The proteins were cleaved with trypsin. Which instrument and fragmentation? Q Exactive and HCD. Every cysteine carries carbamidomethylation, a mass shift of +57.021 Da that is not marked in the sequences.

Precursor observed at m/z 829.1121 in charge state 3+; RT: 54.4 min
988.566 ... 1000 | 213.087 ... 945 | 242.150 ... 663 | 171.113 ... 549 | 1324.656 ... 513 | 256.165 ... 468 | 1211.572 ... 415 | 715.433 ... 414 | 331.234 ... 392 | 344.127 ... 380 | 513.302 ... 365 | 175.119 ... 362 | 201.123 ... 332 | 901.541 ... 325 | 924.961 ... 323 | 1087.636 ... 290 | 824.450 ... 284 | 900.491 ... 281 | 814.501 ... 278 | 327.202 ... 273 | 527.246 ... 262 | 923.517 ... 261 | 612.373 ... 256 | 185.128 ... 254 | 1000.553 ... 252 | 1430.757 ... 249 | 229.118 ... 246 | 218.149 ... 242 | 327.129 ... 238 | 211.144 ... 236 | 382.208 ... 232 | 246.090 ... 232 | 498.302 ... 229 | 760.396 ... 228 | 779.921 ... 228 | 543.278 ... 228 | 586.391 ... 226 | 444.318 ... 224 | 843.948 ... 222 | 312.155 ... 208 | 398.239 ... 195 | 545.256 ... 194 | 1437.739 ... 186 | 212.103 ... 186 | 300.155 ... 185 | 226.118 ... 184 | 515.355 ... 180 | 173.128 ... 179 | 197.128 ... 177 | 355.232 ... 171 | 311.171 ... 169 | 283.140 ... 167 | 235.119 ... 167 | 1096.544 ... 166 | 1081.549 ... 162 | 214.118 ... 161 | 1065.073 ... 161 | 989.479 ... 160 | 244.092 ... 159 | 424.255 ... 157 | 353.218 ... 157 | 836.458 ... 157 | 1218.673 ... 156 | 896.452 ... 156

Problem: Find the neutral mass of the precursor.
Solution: 2484.314 Da [(m/z − 1.00728) × 3].

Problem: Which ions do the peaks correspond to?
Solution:
218.149  y2
331.234  y3
444.318  y4
515.355  y5
586.391  y6
715.433  y7
814.501  y8
901.541  y9
988.566  y10
1087.636  y11
1218.673  y12
1430.757  y14
171.113  b2
242.150  b3
355.232  b4
513.302  b6
612.373  b7
201.123  y2-17
424.255  b5-18
824.450  b9-18
923.517  b10-18
256.165  internal AAL
300.155  internal AVE
311.171  internal VNP
327.129  internal NPD
344.127  internal PDM

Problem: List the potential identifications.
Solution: VAALSAVETVNPDMVSSVEAAILAK
Reliability: 0.99

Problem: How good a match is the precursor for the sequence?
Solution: The calculated m/z equals 829.1121; accordingly, the error equals 0.0 ppm.